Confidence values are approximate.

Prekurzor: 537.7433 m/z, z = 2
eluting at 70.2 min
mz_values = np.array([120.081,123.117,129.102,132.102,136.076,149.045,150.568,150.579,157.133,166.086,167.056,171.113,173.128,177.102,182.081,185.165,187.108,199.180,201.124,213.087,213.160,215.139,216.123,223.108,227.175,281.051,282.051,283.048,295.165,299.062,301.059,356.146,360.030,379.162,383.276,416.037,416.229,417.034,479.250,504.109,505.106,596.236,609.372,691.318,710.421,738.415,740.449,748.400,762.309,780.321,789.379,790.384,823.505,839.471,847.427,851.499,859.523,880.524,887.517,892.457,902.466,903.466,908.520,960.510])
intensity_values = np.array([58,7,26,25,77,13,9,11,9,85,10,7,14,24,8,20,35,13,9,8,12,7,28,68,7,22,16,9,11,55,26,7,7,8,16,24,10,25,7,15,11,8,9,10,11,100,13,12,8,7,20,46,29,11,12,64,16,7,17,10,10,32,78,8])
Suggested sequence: YGYPDPSYL
Reliability: 90%
Alternative assignments: -
PTMs: none | Formula: C52H67N9O16 | Theoretical neutral mass: 1073.4706 Da | Explained intensity: 10% | Backbone bonds with an ion: 3 of 8 | Protein match: E3 ubiquitin-protein ligase DTX3L (DTX3L, Q8TDB6) | Protein positions: 719-727
Explained peaks: 136.076 = immonium Y; 132.102 = y1; 295.165 = y2; 596.236 = b5; 762.309 = b7-H2O; 479.250 = y4; 780.321 = b7

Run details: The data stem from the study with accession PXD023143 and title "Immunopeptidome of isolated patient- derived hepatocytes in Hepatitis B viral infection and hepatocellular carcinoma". Sample from Homo sapiens. Sample conditions: extract: HLA-I bound peptides (immunoprecipitation). The workflow contained no protease digestion step. The mass spectrometer used was Orbitrap Fusion Lumos, with HCD as the fragmentation method.